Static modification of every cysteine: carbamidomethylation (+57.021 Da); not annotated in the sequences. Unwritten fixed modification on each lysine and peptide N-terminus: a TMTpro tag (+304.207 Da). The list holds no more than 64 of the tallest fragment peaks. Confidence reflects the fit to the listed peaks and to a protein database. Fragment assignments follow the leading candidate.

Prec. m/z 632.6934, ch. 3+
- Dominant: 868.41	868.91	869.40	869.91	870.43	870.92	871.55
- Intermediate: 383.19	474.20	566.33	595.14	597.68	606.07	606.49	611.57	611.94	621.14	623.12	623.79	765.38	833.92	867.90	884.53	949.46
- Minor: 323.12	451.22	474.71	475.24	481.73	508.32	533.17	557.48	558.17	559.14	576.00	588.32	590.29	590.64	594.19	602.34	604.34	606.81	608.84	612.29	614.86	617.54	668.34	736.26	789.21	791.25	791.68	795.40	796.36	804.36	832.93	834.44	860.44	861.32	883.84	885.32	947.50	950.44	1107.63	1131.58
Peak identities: 451.22 y1; 508.32 y2; 668.34 y3; 765.38 y4; 383.19 y4++; 949.46 y6; 588.32 y8++; 947.50 b5; 474.20 b5++; 1131.58 b7; 566.33 b7++; 614.86 b8++; 834.44 y5-H2O; 606.07 b8-H2O++; 950.44 y6 13C
Proposed peptide: LRFPEPSPCGK (confidence 0.90)
Elemental formula: C73[13C]14H140N18[15N]4O22S
Precursor mass error: -0.0 ppm
Explained intensity: 16%
Measured neutral mass: 1895.058 Da
Order taken from the database: L1-F3, P4-E5, P6-S7

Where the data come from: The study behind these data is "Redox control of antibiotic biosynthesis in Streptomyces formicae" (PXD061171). The sample material stems from Streptomyces formicae. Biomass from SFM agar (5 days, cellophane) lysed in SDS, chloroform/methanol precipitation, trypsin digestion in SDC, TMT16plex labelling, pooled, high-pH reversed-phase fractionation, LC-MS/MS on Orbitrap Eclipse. The protease here was trypsin. Spectra were recorded on Orbitrap Eclipse using CID fragmentation. MS2 resolution: low (0.5 m/z tolerance).